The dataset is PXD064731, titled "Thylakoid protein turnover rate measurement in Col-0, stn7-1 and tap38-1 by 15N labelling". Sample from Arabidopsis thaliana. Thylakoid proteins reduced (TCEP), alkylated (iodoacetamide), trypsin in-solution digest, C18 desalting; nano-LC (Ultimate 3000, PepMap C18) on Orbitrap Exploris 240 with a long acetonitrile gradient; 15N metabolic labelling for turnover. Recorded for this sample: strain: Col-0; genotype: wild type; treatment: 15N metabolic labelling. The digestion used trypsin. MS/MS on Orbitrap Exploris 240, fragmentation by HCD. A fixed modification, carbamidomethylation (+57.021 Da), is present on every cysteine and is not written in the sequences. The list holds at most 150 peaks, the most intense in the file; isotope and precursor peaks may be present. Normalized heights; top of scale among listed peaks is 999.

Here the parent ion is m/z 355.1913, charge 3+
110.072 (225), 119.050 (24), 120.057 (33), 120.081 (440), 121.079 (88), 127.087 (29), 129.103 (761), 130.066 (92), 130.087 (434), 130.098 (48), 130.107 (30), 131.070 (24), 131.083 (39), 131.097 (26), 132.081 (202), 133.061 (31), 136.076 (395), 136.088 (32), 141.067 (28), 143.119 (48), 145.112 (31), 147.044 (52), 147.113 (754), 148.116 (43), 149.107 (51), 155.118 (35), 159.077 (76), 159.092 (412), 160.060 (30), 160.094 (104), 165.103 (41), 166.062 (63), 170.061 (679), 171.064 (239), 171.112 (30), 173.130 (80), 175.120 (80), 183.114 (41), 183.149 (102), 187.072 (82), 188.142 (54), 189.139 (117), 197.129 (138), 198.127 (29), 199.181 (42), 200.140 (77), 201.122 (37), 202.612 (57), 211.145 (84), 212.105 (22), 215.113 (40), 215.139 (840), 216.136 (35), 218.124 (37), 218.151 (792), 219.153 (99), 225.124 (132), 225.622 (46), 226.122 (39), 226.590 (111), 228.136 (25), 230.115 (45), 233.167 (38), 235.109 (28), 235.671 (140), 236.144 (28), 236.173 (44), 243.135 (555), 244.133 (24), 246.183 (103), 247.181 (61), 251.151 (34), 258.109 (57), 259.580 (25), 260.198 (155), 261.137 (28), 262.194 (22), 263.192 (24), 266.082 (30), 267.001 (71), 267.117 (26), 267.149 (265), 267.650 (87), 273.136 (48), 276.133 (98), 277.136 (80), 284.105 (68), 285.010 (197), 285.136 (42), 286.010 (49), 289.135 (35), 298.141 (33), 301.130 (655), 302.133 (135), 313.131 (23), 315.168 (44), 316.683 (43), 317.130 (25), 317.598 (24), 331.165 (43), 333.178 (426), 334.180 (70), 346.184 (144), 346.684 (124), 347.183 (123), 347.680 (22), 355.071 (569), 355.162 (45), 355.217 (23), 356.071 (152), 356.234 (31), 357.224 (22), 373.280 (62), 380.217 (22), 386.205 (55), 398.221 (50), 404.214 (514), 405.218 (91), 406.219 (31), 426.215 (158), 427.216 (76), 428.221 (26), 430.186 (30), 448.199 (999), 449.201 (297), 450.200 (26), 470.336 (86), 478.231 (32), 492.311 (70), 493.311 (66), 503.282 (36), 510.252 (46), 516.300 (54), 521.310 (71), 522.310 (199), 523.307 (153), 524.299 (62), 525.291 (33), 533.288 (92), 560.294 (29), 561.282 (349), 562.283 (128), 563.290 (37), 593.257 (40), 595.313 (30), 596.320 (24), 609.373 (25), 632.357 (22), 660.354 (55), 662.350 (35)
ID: YHFLVAN[Deamidated]AK (99%)
Chemical formula: C51H74N12O13
Calculated mass: 1062.5498 Da
Error: +2.1 ppm
Share of listed intensity explained: 47%
Observed mass: 1062.552 Da
Order not shown by the fragments: Y1-H2
Assignments:
448.199 b3
218.151 y2
129.103 y1-H2O
147.113 y1
301.130 b2
404.214 y4
120.081 Imm-F
130.087 y1-NH3
333.178 y3
136.076 Imm-Y
561.282 b4
449.201 b3 M+1
110.072 Imm-H
302.133 b2 M+1
562.283 b4 M+1
219.153 y2 M+1
533.288 a4
405.218 y4 M+1
187.072 AN[Deamidated] internal
200.140 y2-H2O
159.077 AN[Deamidated]-CO internal
334.180 y3 M+1
258.109 AN[Deamidated]A internal
202.612 y4^2+
660.354 b5
386.205 y4-H2O
398.221 HFL internal
273.136 a2
143.119 VA-CO internal
315.168 y3-H2O
148.116 y1 M+1
285.136 HF internal
201.122 y2-NH3
563.290 b4 M+2
503.282 y5
406.219 y4 M+2
430.186 b3-H2O
171.112 VA internal
450.200 b3 M+2
632.357 a5